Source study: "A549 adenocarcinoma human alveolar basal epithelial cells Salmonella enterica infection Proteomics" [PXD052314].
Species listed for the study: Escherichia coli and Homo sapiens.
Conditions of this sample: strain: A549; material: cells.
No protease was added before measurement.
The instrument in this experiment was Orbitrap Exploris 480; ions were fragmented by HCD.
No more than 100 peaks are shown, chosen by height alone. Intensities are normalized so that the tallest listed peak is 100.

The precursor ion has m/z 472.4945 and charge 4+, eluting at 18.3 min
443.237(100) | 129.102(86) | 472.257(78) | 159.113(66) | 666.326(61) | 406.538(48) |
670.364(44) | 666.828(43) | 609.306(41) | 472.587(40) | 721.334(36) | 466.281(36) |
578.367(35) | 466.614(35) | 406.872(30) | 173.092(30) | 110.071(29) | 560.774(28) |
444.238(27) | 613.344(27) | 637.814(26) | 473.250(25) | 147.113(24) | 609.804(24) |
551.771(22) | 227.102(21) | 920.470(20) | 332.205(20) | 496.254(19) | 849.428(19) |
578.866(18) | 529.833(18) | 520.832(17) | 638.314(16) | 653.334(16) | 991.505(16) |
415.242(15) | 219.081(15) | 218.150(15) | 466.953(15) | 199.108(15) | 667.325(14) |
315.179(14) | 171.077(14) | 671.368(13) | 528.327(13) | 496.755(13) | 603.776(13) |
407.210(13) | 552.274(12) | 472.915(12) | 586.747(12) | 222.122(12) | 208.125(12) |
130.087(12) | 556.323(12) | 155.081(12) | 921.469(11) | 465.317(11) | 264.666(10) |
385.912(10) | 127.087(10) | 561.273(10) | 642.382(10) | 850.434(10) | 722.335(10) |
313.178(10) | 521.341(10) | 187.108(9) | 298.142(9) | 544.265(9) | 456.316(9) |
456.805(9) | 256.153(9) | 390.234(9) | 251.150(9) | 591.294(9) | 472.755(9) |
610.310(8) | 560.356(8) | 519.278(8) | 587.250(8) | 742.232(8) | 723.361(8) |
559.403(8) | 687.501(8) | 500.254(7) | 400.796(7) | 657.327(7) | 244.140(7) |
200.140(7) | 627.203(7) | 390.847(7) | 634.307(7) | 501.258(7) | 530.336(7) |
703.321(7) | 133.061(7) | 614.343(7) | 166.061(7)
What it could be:
  SRAQLGGPEAAKSDETAAK (0.99)
Mods: none
Calculated mass: 1885.9494 Da
Share of listed intensity explained: 61%
Source protein: Heat shock protein beta-1 (HSPB1, P04792)
Location: 187-205
Organism: Homo sapiens
Measured neutral mass: 1885.949 Da
Residues whose order the peaks leave open: S1-R2, T16-A17
What each peak is:
147.113	y1
218.150	y2
390.234	y4
519.278	y5
634.307	y6
721.334	y7
849.428	y8
920.470	y9
991.505	y10
496.254	y10++
560.774	y11++
609.306	y12++
406.538	y12+++
637.814	y13++
666.326	y14++
244.140	b2
315.179	b3
443.237	b4
222.122	b4++
556.323	b5
613.344	b6
670.364	b7
129.102	y1-H2O
130.087	y1-NH3
200.140	y2-H2O
187.108	y4-NH3++
703.321	y7-H2O
551.771	y11-H2O++
657.327	y14-H2O++
653.334	b7-NH3
415.242	a4
528.327	a5
127.087	GP-CO internal
155.081	GP internal
173.092	TA internal
199.108	PE-CO internal
227.102	PE internal
298.142	PEA internal
406.872	y12+++ isotope
407.210	y12+++ 2nd isotope
444.238	b4 isotope
496.755	y10++ isotope
552.274	y11-H2O++ isotope
561.273	y11++ isotope
609.804	y12++ isotope
610.310	y12++ 2nd isotope
614.343	b6 isotope
638.314	y13++ isotope
666.828	y14++ isotope
667.325	y14++ 2nd isotope
671.368	b7 isotope
722.335	y7 isotope
850.434	y8 isotope
921.469	y9 isotope